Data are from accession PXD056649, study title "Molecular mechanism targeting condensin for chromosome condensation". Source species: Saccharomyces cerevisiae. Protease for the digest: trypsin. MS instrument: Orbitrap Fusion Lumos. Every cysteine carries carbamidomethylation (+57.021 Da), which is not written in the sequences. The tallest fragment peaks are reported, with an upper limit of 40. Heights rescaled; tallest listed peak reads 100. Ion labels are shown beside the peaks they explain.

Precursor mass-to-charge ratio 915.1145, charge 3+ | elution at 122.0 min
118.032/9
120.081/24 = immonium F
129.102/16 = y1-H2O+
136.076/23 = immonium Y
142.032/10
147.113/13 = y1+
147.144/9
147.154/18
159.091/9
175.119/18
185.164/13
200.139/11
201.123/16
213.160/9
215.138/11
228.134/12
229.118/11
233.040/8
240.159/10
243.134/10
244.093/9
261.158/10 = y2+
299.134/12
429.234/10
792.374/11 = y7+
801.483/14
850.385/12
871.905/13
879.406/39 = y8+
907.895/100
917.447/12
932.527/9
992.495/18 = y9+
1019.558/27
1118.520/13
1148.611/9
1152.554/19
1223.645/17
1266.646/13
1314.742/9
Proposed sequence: KYDLFQNLELETEQLSSELDSNK
Conf.: 60%
Runners-up: nothing close
Neutral mass: 2742.322 Da